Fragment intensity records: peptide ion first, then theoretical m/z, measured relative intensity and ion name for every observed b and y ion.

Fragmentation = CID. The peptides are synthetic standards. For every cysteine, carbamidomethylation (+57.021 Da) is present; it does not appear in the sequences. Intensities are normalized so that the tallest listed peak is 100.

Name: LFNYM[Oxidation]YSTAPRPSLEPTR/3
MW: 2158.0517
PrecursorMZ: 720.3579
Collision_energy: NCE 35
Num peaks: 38
261.160 5 b2
276.167 1 y2
373.219 2 y3
375.203 4 b3
400.219 1 y7²⁺
478.270 1 y8²⁺
502.262 1 y4
526.796 14 y9²⁺
538.266 3 b4
562.315 14 y10²⁺
612.838 9 y11²⁺
615.346 1 y5
656.354 11 y12²⁺
680.821 1 b11²⁺
685.301 4 b5
702.378 2 y6
729.348 1 b12²⁺
737.886 30 y13²⁺
772.864 1 b13²⁺
799.431 2 y7
811.404 32 y14²⁺
829.406 1 b14²⁺
848.365 2 b6
892.935 40 y15²⁺
893.927 14 b15²⁺
935.397 1 b7
942.453 2 b16²⁺
949.957 100 y16²⁺
955.532 1 y8
992.977 1 b17²⁺
1023.491 6 y17²⁺
1036.444 1 b8
1052.585 1 y9
1107.482 2 b9
1123.622 1 y10
1204.534 1 b10
1311.702 1 y12
1360.635 1 b11

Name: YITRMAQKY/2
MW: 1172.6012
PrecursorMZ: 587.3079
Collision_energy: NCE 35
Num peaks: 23
182.081 2 y1
255.140 1 y4²⁺
277.155 9 b2
310.176 16 y2
333.176 1 b5²⁺
368.694 1 b6²⁺
378.202 2 b3
398.710 1 y6²⁺
432.723 2 b7²⁺
438.235 2 y3
449.234 7 y7²⁺
496.771 9 b8²⁺
505.776 45 y8²⁺
509.272 2 y4
534.303 10 b4
640.312 3 y5
665.344 9 b5
736.381 28 b6
796.413 3 y6
864.440 100 b7
897.461 22 y7
992.535 10 b8
1010.545 2 y8

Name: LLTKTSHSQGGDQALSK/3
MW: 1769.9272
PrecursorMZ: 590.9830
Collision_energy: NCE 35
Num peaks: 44
227.175 8 b2
234.145 4 y2
279.186 1 b5²⁺
328.223 3 b3
331.179 1 y6²⁺
347.229 2 y3
359.690 1 y7²⁺
388.201 1 y8²⁺
391.232 3 b7²⁺
418.266 2 y4
434.748 5 b8²⁺
452.230 1 y9²⁺
456.318 1 b4
495.746 6 y10²⁺
498.777 5 b9²⁺
527.288 3 b10²⁺
546.325 8 y5
557.366 2 b5
564.276 7 y11²⁺
613.312 7 b12²⁺
644.398 1 b6
658.315 18 y13²⁺
661.352 1 y6
677.341 2 b13²⁺
712.860 6 b14²⁺
718.373 4 y7
722.363 12 y14²⁺
769.402 6 b15²⁺
772.887 100 y15²⁺
775.394 25 y8
781.457 8 b7
812.918 4 b16²⁺
829.429 9 y16²⁺
868.489 2 b8
903.453 3 y9
990.485 5 y10
996.547 1 b9
1053.569 1 b10
1110.590 1 b11
1127.544 1 y11
1214.576 1 y12
1225.617 1 b12
1315.624 1 y13
1424.713 1 b14

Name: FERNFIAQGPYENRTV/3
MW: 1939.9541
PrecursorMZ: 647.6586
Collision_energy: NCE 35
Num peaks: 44
188.121 1 y3²⁺
217.113 1 b3²⁺
219.134 3 y2
245.143 1 y4²⁺
274.135 1 b4²⁺
277.118 1 b2
309.664 1 y5²⁺
347.669 1 b5²⁺
375.235 7 y3
404.211 7 b6²⁺
433.219 7 b3
439.722 100 y7²⁺
439.730 100 b7²⁺
468.233 83 y8²⁺
489.278 34 y4
503.759 34 b8²⁺
532.262 52 y9²⁺
532.270 52 b9²⁺
547.262 3 b4
567.781 21 y10²⁺
580.796 4 b10²⁺
618.321 24 y5
624.323 2 y11²⁺
662.328 8 b11²⁺
694.331 7 b5
697.857 1 y12²⁺
726.849 18 b12²⁺
781.384 12 y6
783.870 7 b13²⁺
807.415 32 b6
832.929 7 y14²⁺
861.921 18 b14²⁺
878.437 91 y7
878.452 91 b7
897.450 1 y15²⁺
912.445 19 b15²⁺
935.458 65 y8
1006.510 41 b8
1063.517 41 y9
1063.532 41 b9
1134.554 8 y10
1160.585 1 b10
1323.648 1 b11
1452.691 1 b12

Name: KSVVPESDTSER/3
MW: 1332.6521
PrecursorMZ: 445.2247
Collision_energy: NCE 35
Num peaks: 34
158.105 1 b3²⁺
175.119 3 y1
196.100 1 y3²⁺
207.639 1 b4²⁺
216.134 2 b2
246.624 10 y4²⁺
256.166 10 b5²⁺
304.138 18 y5²⁺
304.162 18 y2
315.203 4 b3
320.687 37 b6²⁺
347.654 25 y6²⁺
364.203 17 b7²⁺
391.194 37 y3
414.271 100 b4
421.716 31 b8²⁺
460.701 56 y8²⁺
472.240 48 b9²⁺
492.241 34 y4
510.236 2 y9²⁺
511.324 9 b5
515.756 6 b10²⁺
559.770 1 y10²⁺
580.278 2 b11²⁺
603.286 3 y11²⁺
607.268 16 y5
640.366 46 b6
694.300 20 y6
727.398 9 b7
823.343 1 y7
842.425 5 b8
920.396 1 y8
943.473 1 b9
1019.464 1 y9

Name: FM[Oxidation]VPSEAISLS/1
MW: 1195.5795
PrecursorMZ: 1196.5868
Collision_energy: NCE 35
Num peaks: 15
394.180 1 b3
419.250 1 y4
490.287 1 y5
491.232 1 b4
578.264 5 b5
619.330 1 y6
706.362 1 y7
707.307 10 b6
778.344 18 b7
803.415 33 y8
891.428 54 b8
902.483 9 y9
978.460 20 b9
1049.518 1 y10
1091.544 100 b10

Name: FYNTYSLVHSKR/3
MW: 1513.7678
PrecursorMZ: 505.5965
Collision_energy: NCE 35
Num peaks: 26
175.119 1 y1
264.156 1 y4²⁺
303.214 1 y2
311.139 12 b2
313.690 1 y5²⁺
370.232 1 y6²⁺
390.246 1 y3
413.748 4 y7²⁺
425.182 2 b3
495.280 5 y8²⁺
526.230 1 b4
527.305 2 y4
545.804 9 y9²⁺
563.272 1 b9²⁺
602.825 100 y10²⁺
606.788 1 b10²⁺
626.373 1 y5
670.835 1 b11²⁺
684.357 16 y11²⁺
689.293 1 b5
739.457 1 y6
776.325 1 b6
826.489 1 y7
889.409 1 b7
989.553 1 y8
1212.568 1 b10

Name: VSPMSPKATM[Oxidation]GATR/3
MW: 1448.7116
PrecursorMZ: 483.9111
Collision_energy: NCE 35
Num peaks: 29
175.119 1 y1
187.108 8 b2
276.134 1 y5²⁺
276.167 1 y2
284.160 1 b3
326.658 1 y6²⁺
362.176 1 y7²⁺
364.194 1 b7²⁺
404.225 1 y4
426.224 1 y8²⁺
474.750 8 y9²⁺
502.233 1 b5
518.266 10 y10²⁺
523.754 1 b10²⁺
551.261 1 y5
552.265 1 b11²⁺
583.786 4 y11²⁺
587.783 1 b12²⁺
599.286 1 b6
632.313 100 y12²⁺
638.307 1 b13²⁺
652.308 1 y6
675.829 7 y13²⁺
723.345 1 y7
727.381 1 b7
798.418 1 b8
899.466 1 b9
1035.525 1 y10
1046.501 1 b10

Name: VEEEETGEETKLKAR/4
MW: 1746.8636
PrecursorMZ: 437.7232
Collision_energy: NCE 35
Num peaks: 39
163.117 1 y4³⁺
175.119 5 y1
205.815 1 y5³⁺
229.118 12 b2
239.497 1 y6³⁺
244.171 2 y4²⁺
246.156 2 y2
282.512 2 y7³⁺
308.219 4 y5²⁺
325.526 2 y8³⁺
344.533 9 y9³⁺
358.742 7 y6²⁺
374.251 6 y3
378.216 28 y10³⁺
421.230 2 y11³⁺
423.264 24 y7²⁺
464.244 3 y12³⁺
487.203 12 b4
487.335 12 y4
487.785 12 y8²⁺
501.579 100 b13³⁺
507.258 33 y13³⁺
516.296 44 y9²⁺
525.258 4 b14³⁺
550.272 24 y14³⁺
566.820 21 y10²⁺
615.430 1 y5
616.246 8 b5
631.275 5 b11²⁺
631.341 5 y11²⁺
695.862 2 y12²⁺
716.478 1 y6
717.294 2 b6
760.384 1 y13²⁺
774.315 1 b7
787.383 1 b14²⁺
824.905 1 y14²⁺
845.520 1 y7
903.358 1 b8

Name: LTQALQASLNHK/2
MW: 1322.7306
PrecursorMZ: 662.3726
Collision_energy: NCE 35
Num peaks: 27
215.139 4 b2
284.172 10 y2
335.188 1 y6²⁺
343.198 12 b3
398.215 35 y3
399.217 8 y7²⁺
414.235 40 b4
455.759 3 y8²⁺
491.277 6 y9²⁺
511.299 26 y4
527.319 27 b5
555.307 84 y10²⁺
589.320 4 b11²⁺
598.331 93 y5
605.831 67 y11²⁺
655.377 12 b6
669.368 53 y6
726.414 20 b7
797.426 100 y7
813.446 9 b8
910.510 93 y8
926.531 9 b9
981.548 69 y9
1040.573 7 b10
1109.606 19 y10
1177.632 18 b11
1210.654 1 y11

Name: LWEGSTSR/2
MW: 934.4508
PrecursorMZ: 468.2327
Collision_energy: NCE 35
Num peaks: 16
175.119 3 y1
254.130 1 y5²⁺
262.151 1 y2
300.171 54 b2
318.651 1 y6²⁺
363.199 3 y3
411.691 6 y7²⁺
429.213 14 b3
450.231 5 y4
486.235 1 b4
507.252 32 y5
573.267 1 b5
636.295 100 y6
674.314 17 b6
761.346 2 b7
822.374 4 y7